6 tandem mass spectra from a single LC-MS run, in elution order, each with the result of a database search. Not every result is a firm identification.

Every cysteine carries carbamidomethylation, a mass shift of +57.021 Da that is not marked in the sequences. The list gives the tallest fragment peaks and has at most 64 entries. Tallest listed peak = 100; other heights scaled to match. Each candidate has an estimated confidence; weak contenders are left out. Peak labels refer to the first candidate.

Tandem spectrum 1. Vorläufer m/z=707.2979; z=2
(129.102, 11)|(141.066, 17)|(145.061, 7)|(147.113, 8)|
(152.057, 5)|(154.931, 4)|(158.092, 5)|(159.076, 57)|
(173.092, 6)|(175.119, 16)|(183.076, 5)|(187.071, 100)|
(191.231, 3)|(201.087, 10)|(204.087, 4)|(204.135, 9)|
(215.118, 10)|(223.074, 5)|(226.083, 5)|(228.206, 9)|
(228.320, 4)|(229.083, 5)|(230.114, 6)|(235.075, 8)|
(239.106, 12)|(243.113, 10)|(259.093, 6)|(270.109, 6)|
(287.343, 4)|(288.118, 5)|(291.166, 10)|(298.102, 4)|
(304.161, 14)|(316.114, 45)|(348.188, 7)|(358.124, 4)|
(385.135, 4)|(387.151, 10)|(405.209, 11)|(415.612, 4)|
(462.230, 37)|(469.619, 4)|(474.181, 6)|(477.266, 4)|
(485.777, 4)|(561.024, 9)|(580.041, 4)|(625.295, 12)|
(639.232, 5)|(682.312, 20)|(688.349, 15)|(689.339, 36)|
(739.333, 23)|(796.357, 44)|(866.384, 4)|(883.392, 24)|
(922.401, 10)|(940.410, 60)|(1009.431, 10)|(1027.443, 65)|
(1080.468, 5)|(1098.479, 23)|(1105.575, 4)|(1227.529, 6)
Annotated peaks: 147.113 [y1]; 204.135 [y2]; 291.166 [y3]; 348.188 [y4]; 405.209 [y5]; 462.230 [y6]; 625.295 [y7]; 682.312 [y8]; 739.333 [y9]; 796.357 [y10]; 883.392 [y11]; 940.410 [y12]; 1027.443 [y13]; 1098.479 [y14]; 1227.529 [y15]; 187.071 [b2]; 316.114 [b3]; 387.151 [b4]; 474.181 [b5]; 129.102 [y1-H2O]; 922.401 [y12-H2O]; 1009.431 [y13-H2O]; 1080.468 [y14-H2O]; 298.102 [b3-H2O]; 159.076 [a2]; 288.118 [a3]; 145.061 [int(SG)]; 173.092 [int(EA-CO)]; 183.076 [int(EA-H2O)]; 201.087 [int(EA)]; 259.093 [int(EE)]
Sequence: GEEASGSGGGYGGGSGK [confident]
Calculated monoisotopic mass: 1412.5804 Da; Error: +0.6 ppm; Source protein: Keratin, type I cytoskeletal 9 (KRT9, P35527); Stretches of unproven order: G1-E2

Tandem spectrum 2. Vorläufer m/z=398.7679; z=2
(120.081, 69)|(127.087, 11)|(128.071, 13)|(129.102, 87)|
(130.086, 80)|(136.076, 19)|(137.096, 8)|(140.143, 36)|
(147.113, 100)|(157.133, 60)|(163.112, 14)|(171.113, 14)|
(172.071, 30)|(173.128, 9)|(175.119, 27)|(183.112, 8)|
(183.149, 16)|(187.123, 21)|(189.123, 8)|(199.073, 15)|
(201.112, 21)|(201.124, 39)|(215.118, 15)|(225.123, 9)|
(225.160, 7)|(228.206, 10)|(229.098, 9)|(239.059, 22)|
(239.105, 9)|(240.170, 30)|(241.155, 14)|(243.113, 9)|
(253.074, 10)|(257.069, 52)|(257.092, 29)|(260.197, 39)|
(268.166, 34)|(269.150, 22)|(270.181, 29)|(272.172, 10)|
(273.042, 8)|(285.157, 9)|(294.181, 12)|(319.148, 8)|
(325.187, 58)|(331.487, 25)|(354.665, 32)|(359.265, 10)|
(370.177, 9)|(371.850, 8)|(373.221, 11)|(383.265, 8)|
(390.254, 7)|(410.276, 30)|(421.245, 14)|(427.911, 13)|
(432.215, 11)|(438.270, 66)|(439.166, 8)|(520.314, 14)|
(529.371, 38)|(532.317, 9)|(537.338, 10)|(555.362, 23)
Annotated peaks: 147.113 [y1]; 260.197 [y2]; 359.265 [y3]; 529.371 [y5]; 268.166 [b2]; 325.187 [b3]; 438.270 [b4]; 537.338 [b5]; 129.102 [y1-H2O]; 130.086 [y1-NH3]; 421.245 [b4-NH3]; 520.314 [b5-NH3]; 240.170 [a2]; 410.276 [a4]; 390.254 [precursor-NH3²⁺]; 270.181 [int(GLV)]; 383.265 [int(GLVL)]
Sequence: [+26.0157]-LQGLVLK [probable]
Calculated monoisotopic mass: 795.5218 Da; Error: -0.7 ppm; Source protein: Serine/threonine-protein kinase Nek9 (NEK9, Q8TD19); Stretches of unproven order: L1-Q2

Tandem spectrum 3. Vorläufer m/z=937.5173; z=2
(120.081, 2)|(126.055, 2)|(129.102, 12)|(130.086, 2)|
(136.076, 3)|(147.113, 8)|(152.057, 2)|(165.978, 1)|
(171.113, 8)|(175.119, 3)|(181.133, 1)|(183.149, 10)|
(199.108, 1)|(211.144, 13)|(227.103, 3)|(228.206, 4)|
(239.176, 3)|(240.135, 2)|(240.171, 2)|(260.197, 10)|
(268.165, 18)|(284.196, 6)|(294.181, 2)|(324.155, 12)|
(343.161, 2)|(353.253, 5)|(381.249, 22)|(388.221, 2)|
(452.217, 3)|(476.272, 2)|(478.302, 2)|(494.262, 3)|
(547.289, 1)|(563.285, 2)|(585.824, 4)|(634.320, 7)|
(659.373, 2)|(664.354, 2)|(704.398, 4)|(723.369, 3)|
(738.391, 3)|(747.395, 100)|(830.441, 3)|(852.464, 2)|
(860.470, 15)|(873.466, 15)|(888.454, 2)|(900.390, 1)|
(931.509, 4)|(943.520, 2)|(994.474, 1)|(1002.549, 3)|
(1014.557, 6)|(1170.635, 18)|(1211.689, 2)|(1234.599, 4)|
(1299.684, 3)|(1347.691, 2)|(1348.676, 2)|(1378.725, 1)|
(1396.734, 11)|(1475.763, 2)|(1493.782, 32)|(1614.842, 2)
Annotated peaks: 147.113 [y1]; 260.197 [y2]; 476.272 [y4]; 664.354 [y6]; 860.470 [y8]; 931.509 [y9]; 1002.549 [y10]; 1170.635 [y12]; 585.824 [y12²⁺]; 1299.684 [y13]; 1396.734 [y14]; 1493.782 [y15]; 747.395 [y15²⁺]; 852.464 [y17²⁺]; 171.113 [b1]; 268.165 [b2]; 381.249 [b3]; 478.302 [b4]; 704.398 [b6]; 943.520 [b9]; 1014.557 [b10]; 1614.842 [b16]; 129.102 [y1-H2O]; 130.086 [y1-NH3]; 1378.725 [y14-H2O]; 1475.763 [y15-H2O]; 738.391 [y15-H2O²⁺]; 240.171 [a2]; 353.253 [a3]; 183.149 [int(PL-CO)]; 199.108 [int(PE-CO)]; 211.144 [int(PL)]; 227.103 [int(PE)]; 240.135 [int(PAA)]; 324.155 [int(PPE)]; 563.285 [int(PPEPAA)]
Sequence: [+42.0106]-KPLPPEPAAAPVSTSELK [likely] or K[+42.0106]PLPPEPAAAPVSTSELK [unlikely]
The site of the modification is ambiguous.
Source protein: Tyrosine-protein kinase BTK (BTK, Q06187)

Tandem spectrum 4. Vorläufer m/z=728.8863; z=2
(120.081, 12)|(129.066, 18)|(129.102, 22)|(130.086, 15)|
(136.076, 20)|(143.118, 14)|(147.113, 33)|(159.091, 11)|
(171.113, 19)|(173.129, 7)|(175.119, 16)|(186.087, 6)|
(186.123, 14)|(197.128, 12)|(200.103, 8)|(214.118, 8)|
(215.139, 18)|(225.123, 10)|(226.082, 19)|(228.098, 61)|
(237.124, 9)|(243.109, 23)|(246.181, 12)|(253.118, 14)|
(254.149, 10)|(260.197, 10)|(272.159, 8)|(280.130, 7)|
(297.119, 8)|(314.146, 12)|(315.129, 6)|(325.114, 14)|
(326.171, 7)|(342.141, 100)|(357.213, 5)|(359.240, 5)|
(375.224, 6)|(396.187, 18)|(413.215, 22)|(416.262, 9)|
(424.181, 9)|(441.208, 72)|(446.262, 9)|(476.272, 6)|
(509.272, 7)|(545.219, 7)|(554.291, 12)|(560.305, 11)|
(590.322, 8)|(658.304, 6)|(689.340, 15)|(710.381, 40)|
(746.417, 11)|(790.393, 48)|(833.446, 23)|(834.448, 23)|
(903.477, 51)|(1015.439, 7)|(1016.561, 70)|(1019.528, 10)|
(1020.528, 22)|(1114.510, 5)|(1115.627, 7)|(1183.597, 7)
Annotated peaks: 147.113 [y1]; 246.181 [y2]; 375.224 [y3]; 446.262 [y4]; 560.305 [y5]; 689.340 [y6]; 790.393 [y7]; 903.477 [y8]; 1016.561 [y9]; 1115.627 [y10]; 228.098 [b2]; 342.141 [b3]; 441.208 [b4]; 554.291 [b5]; 129.102 [y1-H2O]; 130.086 [y1-NH3]; 357.213 [y3-H2O]; 325.114 [b3-NH3]; 424.181 [b4-NH3]; 200.103 [a2]; 314.146 [a3]; 413.215 [a4]; 186.087 [int(NA)]; 186.123 [int(NV-CO)]; 197.128 [int(LT-H2O)]; 214.118 [int(NV)]; 215.139 [int(LT)]; 243.109 [int(QN)]; 297.119 [int(ENA-H2O)]; 315.129 [int(ENA)]
Sequence: [+42.0106]-GQNVLLTENAEVK [probable]
Calculated monoisotopic mass: 1455.7569 Da; Error: +0.8 ppm; Stretches of unproven order: G1-Q2

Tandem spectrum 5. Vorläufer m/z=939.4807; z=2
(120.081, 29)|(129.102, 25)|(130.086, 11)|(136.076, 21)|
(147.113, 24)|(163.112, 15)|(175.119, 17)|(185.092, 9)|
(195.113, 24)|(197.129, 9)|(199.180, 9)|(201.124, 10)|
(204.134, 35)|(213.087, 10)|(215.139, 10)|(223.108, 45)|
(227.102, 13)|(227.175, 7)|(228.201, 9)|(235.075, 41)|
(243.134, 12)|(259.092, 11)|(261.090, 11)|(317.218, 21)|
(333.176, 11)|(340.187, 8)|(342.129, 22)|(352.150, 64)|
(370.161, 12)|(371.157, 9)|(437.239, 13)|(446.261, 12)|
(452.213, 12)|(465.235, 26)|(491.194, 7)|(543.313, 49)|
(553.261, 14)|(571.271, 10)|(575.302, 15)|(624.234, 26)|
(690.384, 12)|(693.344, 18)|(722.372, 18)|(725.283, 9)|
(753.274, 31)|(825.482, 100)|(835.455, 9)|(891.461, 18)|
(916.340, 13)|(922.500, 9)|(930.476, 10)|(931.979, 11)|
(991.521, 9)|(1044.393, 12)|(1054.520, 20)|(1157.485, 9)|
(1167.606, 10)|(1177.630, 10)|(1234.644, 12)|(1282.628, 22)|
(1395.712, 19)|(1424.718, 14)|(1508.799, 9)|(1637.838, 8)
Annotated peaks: 147.113 [y1]; 333.176 [y3]; 446.261 [y4]; 543.313 [y5]; 690.384 [y6]; 891.461 [y8]; 1054.520 [y9]; 1167.606 [y10]; 1282.628 [y11]; 1395.712 [y12]; 1508.799 [y13]; 1637.838 [y14]; 370.161 [b3]; 129.102 [y1-H2O]; 130.086 [y1-NH3]; 575.302 [y10-H2O²⁺]; 223.108 [b2-H2O]; 352.150 [b3-H2O]; 465.235 [b4-H2O]; 693.344 [b6-H2O]; 930.476 [precursor-H2O²⁺]; 199.180 [int(II-CO)]; 215.139 [int(EI-CO)]; 227.102 [int(PE)]; 227.175 [int(II)]; 243.134 [int(EI)]; 340.187 [int(PEI)]; 120.081 [imm. F]; 136.076 [imm. Y]
Sequence: [+42.0106]-TPEIIDLYSNFPIGEK [likely]

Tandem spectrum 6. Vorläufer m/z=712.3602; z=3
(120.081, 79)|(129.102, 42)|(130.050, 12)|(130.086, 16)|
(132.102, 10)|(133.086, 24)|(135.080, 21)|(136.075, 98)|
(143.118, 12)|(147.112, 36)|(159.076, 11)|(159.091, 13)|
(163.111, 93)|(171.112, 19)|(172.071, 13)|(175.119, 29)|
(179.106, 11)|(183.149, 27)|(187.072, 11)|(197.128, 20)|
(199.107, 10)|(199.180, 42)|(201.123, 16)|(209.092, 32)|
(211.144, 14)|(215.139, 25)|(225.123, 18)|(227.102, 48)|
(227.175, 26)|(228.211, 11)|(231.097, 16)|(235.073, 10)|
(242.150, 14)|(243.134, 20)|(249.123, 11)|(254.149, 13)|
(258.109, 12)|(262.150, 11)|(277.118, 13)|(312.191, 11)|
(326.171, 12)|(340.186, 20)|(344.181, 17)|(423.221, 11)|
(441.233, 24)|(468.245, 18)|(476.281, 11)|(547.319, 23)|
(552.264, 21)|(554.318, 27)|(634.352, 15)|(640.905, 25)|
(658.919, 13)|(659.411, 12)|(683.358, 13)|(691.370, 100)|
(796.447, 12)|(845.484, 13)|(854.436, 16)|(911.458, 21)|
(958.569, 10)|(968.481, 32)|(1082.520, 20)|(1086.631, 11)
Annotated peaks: 175.119 [y1]; 262.150 [y2]; 476.281 [y4]; 547.319 [y5]; 634.352 [y6]; 691.370 [y7]; 854.436 [y8]; 911.458 [y9]; 968.481 [y10]; 1082.520 [y11]; 130.050 [b1]; 227.102 [b2]; 340.186 [b3]; 441.233 [b4]; 683.358 [b6]; 796.447 [b7]; 209.092 [b2-H2O]; 423.221 [b4-H2O]; 552.264 [b5-H2O]; 199.107 [a2]; 312.191 [a3]; 159.076 [int(SA)]; 172.071 [int(NG)]; 183.149 [int(PI-CO)]; 197.128 [int(IT-H2O)]; 199.180 [int(LL-CO)]; 201.123 [int(LS)]; 211.144 [int(PI)]; 215.139 [int(IT)]; 225.123 [int(EL-H2O)]; 227.175 [int(LL)]; 231.097 [int(TE)]; 243.134 [int(EL)]; 258.109 [int(EQ)]; 326.171 [int(ITE-H2O)]; 344.181 [int(ITE)]; 554.318 [int(PITEL)]; 136.075 [imm. Y]
Sequence: [+42.0106]-SPITELLEQNGGYGSATLSR [probable]
Calculated monoisotopic mass: 2134.0542 Da; Error: +2.1 ppm; Source protein: Cyclin-G-associated kinase (GAK, O14976); Stretches of unproven order: E5-L6, E8-Q9, T17-L18

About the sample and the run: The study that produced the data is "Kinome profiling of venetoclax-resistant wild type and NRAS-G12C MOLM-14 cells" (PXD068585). The sample comes from Homo sapiens. Cell lysates (1 mg protein) enriched on multiplexed kinase inhibitor beads, eluted, reduced/alkylated, trypsin digested, C18 desalted; 120-min C18 nanoLC gradient, Orbitrap DDA (HCD, 20 dependent scans). Conditions of this sample: strain: MOLM-14; material: cells; genotype: NRAS G12C; extract: multiplexed kinase inhibitor bead enrichment. Digested with trypsin. The fragmentation method was HCD, and the measurements were made on Q Exactive HF.